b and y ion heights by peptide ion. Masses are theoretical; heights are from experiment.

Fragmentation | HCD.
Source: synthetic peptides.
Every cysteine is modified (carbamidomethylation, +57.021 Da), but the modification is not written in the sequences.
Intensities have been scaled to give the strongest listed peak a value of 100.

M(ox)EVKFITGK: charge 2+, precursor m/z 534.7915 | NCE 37
147.113 ... 47 y1
204.134 ... 85 y2
277.085 ... 53 b2
305.182 ... 100 y3
347.218 ... 4 y6^2
376.154 ... 46 b3
396.753 ... 9 y7^2
418.266 ... 36 y4
461.274 ... 3 y8^2
565.334 ... 68 y5
651.317 ... 17 b5
693.429 ... 63 y6
764.401 ... 6 b6
792.498 ... 42 y7
865.449 ... 2 b7
921.540 ... 9 y8

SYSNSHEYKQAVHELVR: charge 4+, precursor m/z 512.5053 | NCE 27
251.103 ... 8 b2
327.190 ... 3 y5^2
387.271 ... 1 y3
414.903 ... 2 y10^3
503.604 ... 3 y12^3
516.314 ... 3 y4
532.615 ... 4 y13^3
570.629 ... 6 y14^3
599.639 ... 100 y15^3
621.851 ... 2 y10^2
653.373 ... 4 y5
653.994 ... 8 y16^3
686.373 ... 2 y11^2
798.418 ... 1 y13^2

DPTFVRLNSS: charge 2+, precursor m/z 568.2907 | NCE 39
106.050 ... 11 y1
193.082 ... 15 y2
213.087 ... 34 b2
307.125 ... 1 y3
314.135 ... 30 b3
420.209 ... 1 y4
461.203 ... 3 b4
510.777 ... 2 y9^2
560.271 ... 4 b5
576.310 ... 32 y5
675.378 ... 80 y6
716.373 ... 5 b6
822.447 ... 100 y7
923.495 ... 80 y8
943.500 ... 3 b8
1020.547 ... 2 y9

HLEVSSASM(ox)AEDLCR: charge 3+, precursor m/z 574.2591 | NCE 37
175.119 ... 28 y1
251.150 ... 48 b2
335.150 ... 15 y2
380.193 ... 26 b3
406.201 ... 4 b8^2
448.234 ... 58 y3
479.261 ... 29 b4
563.261 ... 61 y4
566.293 ... 20 b5
653.325 ... 19 b6
692.303 ... 67 y5
724.362 ... 19 b7
763.340 ... 100 y6
811.394 ... 11 b8
910.376 ... 5 y7
997.408 ... 7 y8

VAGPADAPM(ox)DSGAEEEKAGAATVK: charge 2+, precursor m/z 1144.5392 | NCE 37
147.113 ... 38 y1
171.113 ... 19 b2
228.134 ... 20 b3
246.181 ... 29 y2
325.187 ... 13 b4
347.229 ... 42 y3
396.224 ... 14 b5
418.266 ... 44 y4
489.303 ... 21 y5
511.251 ... 19 b6
546.325 ... 70 y6
582.288 ... 22 b7
617.362 ... 100 y7
674.341 ... 12 y14^2
731.855 ... 13 y15^2
745.457 ... 65 y8
853.899 ... 34 y17^2
874.499 ... 42 y9
889.417 ... 15 y18^2
1003.542 ... 38 y10
1132.584 ... 33 y11
1203.622 ... 16 y12
1260.643 ... 42 y13
1347.675 ... 60 y14
1462.702 ... 33 y15
1706.790 ... 29 y17

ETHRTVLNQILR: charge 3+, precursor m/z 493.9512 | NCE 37
175.119 ... 100 y1
262.632 ... 3 b4^2
288.203 ... 50 y2
313.156 ... 14 b5^2
362.690 ... 8 b6^2
401.287 ... 40 y3
476.254 ... 41 b8^2
524.258 ... 7 b4
529.346 ... 44 y4
556.849 ... 16 y9^2
625.378 ... 36 y10^2
643.389 ... 84 y5
675.902 ... 14 y11^2
724.374 ... 19 b6
756.473 ... 40 y6
837.458 ... 8 b7
855.541 ... 6 y7
951.501 ... 9 b8
956.589 ... 9 y8

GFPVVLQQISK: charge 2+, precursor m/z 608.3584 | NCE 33
147.113 ... 8 y1
205.097 ... 9 b2
234.145 ... 20 y2
302.150 ... 14 b3
347.229 ... 9 y3
401.218 ... 5 b4
475.287 ... 13 y4
500.287 ... 4 b5
506.314 ... 90 y9^2
603.346 ... 21 y5
716.430 ... 51 y6
815.499 ... 100 y7
914.567 ... 26 y8
1011.620 ... 22 y9

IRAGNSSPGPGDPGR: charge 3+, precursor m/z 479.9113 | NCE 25
299.651 ... 35 y6^2
328.162 ... 2 y7^2
329.193 ... 35 y3
343.683 ... 4 b7^2
376.688 ... 100 y8^2
420.204 ... 3 y9^2
420.720 ... 4 b9^2
444.220 ... 2 y4
501.242 ... 5 y5
512.294 ... 4 b5
598.294 ... 26 y6
599.326 ... 15 b6
655.316 ... 23 y7
686.358 ... 67 b7
752.369 ... 40 y8
840.432 ... 12 b9

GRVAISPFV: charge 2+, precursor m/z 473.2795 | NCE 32
118.086 ... 20 y1
214.130 ... 2 b2
265.155 ... 11 y2
292.679 ... 3 b6^2
341.206 ... 31 b7^2
362.207 ... 15 y3
384.235 ... 9 b4
449.239 ... 3 y4
497.319 ... 19 b5
584.352 ... 100 b6
828.473 ... 33 b8

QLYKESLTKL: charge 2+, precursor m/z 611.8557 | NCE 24
242.150 ... 43 b2
260.197 ... 43 y2
361.245 ... 14 y3
546.308 ... 71 b9^2
561.361 ... 14 y5
690.403 ... 29 y6
818.498 ... 29 y7
862.467 ... 14 b7
963.515 ... 43 b8
981.562 ... 100 y8